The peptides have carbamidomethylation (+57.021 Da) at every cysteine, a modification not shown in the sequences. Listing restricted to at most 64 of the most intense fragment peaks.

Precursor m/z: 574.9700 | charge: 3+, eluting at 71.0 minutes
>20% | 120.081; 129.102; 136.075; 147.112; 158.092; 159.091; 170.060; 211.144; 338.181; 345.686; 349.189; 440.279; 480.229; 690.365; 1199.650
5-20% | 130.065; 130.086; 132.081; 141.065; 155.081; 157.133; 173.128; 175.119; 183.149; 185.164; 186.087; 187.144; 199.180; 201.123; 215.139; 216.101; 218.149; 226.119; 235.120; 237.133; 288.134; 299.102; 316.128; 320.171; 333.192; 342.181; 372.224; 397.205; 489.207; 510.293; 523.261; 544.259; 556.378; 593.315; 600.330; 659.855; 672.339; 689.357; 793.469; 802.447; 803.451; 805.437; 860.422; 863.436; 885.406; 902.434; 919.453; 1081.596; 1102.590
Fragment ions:
y1 +K	147.11
y2 +A	218.15
y3 +M	349.19
y4 +M	480.23
y5 +L	593.32
y6 +P	690.37
y6²⁺	345.69
y7 +L	803.45
y10 +GLE	1102.59
y11 +P	1199.65
y11²⁺	600.33
b2 +NA	186.09
b5 +TVH	523.26
b9	919.45
y1-H2O	129.10
y1-NH3	130.09
y2-NH3	201.12
y12-H2O²⁺	659.86
b9-NH3	902.43
a2	158.09
int(TVH-H2O)	320.17
int(TVH)	338.18
int(PLM)	342.18
int(PGLE)	397.21
int(PGLEL)	510.29
int(PLMMA)	544.26
Call: NATVHPGLELPLMMAK with an M+1 precursor
Chance of being right: 90%
Modified residues: none
Molecular formula: C76H128N20O21S2
Theoretical neutral mass: 1720.9004 Da
Species: Homo sapiens
Precursor neutral mass: 1721.888 Da (M+1 peak)

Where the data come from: The sample under study is from Homo sapiens. Sample conditions: run type: fraction series; strain: HEK293; material: cells; dose: 1 mg peptide; fraction: 04. Proteins were proteolysed with trypsin. Fragmentation type: HCD.